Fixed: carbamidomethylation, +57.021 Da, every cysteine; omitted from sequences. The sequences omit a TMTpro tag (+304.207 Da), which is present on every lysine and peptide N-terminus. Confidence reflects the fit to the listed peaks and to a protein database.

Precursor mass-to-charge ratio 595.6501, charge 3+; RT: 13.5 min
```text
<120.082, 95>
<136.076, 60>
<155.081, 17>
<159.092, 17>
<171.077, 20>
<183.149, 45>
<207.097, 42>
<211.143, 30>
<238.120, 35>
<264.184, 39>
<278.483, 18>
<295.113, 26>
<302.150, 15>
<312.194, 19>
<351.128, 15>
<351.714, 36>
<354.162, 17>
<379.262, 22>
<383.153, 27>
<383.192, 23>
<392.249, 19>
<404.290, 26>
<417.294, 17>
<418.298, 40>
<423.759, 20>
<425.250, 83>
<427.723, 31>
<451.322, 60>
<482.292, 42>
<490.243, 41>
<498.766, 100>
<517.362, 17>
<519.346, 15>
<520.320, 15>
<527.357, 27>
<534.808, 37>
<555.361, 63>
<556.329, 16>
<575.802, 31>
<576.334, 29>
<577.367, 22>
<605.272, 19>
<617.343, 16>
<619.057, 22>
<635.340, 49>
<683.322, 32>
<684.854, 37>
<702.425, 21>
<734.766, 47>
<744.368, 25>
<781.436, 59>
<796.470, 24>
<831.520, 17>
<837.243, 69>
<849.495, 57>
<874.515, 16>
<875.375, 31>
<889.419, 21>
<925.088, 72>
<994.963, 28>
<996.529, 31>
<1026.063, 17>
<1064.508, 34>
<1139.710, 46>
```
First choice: LHFFM[Oxidation]PGFAPLTS
Chance of being right: 0.98
PTMs: oxidation on M5; Elemental formula: C80[13C]7H126N16[15N]2O20S; Theoretical neutral mass: 1783.9292 Da; Precursor mass error: -0.4 ppm; Share of listed intensity explained: 34%; Cleavages seen: 8 of 12; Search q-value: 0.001; Precursor neutral mass: 1783.928 Da; Order taken from the database: P6-G7, F8-A9, P10-L11, T12-S13
Annotated peaks: [(498.766, "b5++"), (120.082, "F immonium"), (425.250, "b4++"), (555.361, "b2"), (849.495, "b4"), (635.340, "y6"), (207.097, "y2"), (418.298, "b1"), (684.854, "b9++"), (351.714, "b3++"), (575.802, "b7++"), (996.529, "b5"), (527.357, "a2"), (702.425, "b3"), (302.150, "int(PGF)")]

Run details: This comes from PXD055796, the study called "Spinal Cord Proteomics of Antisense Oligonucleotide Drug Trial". Organism: Homo sapiens. The sample: run type: fraction series; material: spinal cord tissue; extract: high-pH reversed-phase peptide fraction; fraction: 56. Protein cleavage by trypsin. For these measurements the instrument was Orbitrap Astral and fragmentation was done by HCD.